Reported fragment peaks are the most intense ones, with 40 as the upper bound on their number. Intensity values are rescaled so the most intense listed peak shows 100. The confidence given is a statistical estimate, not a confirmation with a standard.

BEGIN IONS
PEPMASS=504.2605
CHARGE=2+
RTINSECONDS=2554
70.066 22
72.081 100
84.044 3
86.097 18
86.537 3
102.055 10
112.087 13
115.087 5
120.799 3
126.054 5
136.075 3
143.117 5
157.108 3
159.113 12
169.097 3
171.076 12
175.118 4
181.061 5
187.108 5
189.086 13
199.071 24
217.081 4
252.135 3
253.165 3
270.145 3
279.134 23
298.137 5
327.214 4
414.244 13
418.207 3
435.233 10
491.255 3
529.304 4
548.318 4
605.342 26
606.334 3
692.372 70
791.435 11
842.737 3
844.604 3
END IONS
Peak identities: {"y2 +PY": 279.134, "y3 +R": 435.233, "y4 +I": 548.318, "y5 +G": 605.342, "y6 +S": 692.372, "y7 +V": 791.435, "b2 +ES": 217.081, "y3-NH3": 418.207, "b2-H2O": 199.071, "b3-H2O": 298.137, "a1": 102.055, "a2": 189.086, "SV-CO internal": 159.113, "SV-H2O internal": 169.097, "SV internal": 187.108, "GIR internal": 327.214, "SGIR internal": 414.244, "immonium P": 70.066, "immonium V": 72.081, "immonium E-H2O": 84.044, "immonium L/I": 86.097, "immonium R-NH3": 112.087, "immonium Y": 136.075}
Possible sequences:
- ESVSGIRPY [near certain]
Molecular formula: C44H70N12O15 | Calculated monoisotopic mass: 1006.5084 Da | Precursor mass error: -1.9 ppm | Share of listed intensity explained: 85% | Bond coverage: 6 of 8 | Source protein: Carboxysome shell protein CcmK (ccmK, A0A1U7J5S4) | Protein positions: 102-110 | Measured neutral mass: 1006.506 Da

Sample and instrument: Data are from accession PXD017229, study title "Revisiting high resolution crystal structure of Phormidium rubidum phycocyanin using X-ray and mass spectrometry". Sample from Phormidium rubidum A09DM. Purified phycocyanin from the cyanobacterium Phormidium rubidum was analysed by bottom-up proteomics to determine its protein sequence and support a high-resolution X-ray crystal structure. A single run of the digested purified protein is deposited. Acetone-precipitated pure phycocyanin, urea, TCEP reduction, iodoacetamide alkylation, Trypsin/Lys-C digestion; nano C18 reversed-phase LC, Q Exactive Plus data-dependent MS/MS with stepped collision energy. Protease used: trypsin.